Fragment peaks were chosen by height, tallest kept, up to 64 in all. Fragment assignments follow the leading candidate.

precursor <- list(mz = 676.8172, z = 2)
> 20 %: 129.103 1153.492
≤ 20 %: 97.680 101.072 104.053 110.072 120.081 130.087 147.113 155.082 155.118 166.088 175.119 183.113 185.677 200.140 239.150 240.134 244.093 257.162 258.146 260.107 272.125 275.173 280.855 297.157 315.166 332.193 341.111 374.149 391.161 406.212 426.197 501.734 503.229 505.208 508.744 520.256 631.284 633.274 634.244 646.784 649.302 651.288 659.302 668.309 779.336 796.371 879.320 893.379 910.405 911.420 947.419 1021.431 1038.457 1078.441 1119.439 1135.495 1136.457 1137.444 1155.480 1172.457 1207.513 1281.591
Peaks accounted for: 147.113 is y1 +K, 275.173 is y2 +Q, 406.212 is y3 +M, 520.256 is y4 +N, 649.302 is y5 +E, 796.371 is y6 +F, 910.405 is y7 +N, 1038.457 is y8 +Q, 1153.492 is y9 +D, 1281.591 is y10 +K, 200.140 is b2 +AK, 315.166 is b3 +D, 947.419 is b8, 129.103 is y1-H2O, 130.087 is y1-NH3, 257.162 is y2-H2O, 258.146 is y2-NH3, 503.229 is y4-NH3, 631.284 is y5-H2O, 779.336 is y6-NH3, 893.379 is y7-NH3, 1021.431 is y8-NH3, 1135.495 is y9-H2O, 1136.457 is y9-NH3, 183.113 is b2-NH3, 297.157 is b3-H2O, 426.197 is b4-NH3, 668.309 is precursor-NH3 2+, 244.093 is int(DQ), 260.107 is int(MQ), 374.149 is int(NMQ), 391.161 is int(NFE), 505.208 is int(DQNF), 101.072 is immonium Q, 104.053 is immonium M, 120.081 is immonium F
Sequence: AKDQNFENMQK [99%]
Mods: none
Molecular formula: C56H89N17O20S
Calculated monoisotopic mass: 1351.6190 Da
Error: +0.6 ppm
Bond coverage: 10 of 10
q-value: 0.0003
Protein: nitrate reductase (quinone) (narH, A0A144I235)
Protein's organism: Enterobacter cloacae
Measured neutral mass: 1351.620 Da
Residues whose order the peaks leave open: none

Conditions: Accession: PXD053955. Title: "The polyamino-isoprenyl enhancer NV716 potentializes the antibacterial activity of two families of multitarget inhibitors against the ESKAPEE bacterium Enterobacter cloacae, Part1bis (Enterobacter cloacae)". Sample source (organism): Enterobacter cloacae. The study tests whether the membrane-permeabilizing enhancer NV716 lets oxadiazolone (OX) and cyclipostin/cyclophostin (CyC) inhibitors act on Enterobacter cloacae. It identifies their protein targets by click-chemistry activity-based protein profiling. Cultures were treated with alkyne probes iBPyneOX or CyC32yne plus NV716, or DMSO plus NV716 as the control. Biotin-clicked proteins were enriched on streptavidin and compared by label-free quantification. Sample conditions: strain: ATCC 23355; material: cell lysate; extract: streptavidin enrichment of click-labelled proteins. Peptides were generated by digestion with trypsin. Spectra were acquired on Q Exactive Plus. Peaks come from MaxQuant's processed lists, in which most multiply charged fragments are given as 1+.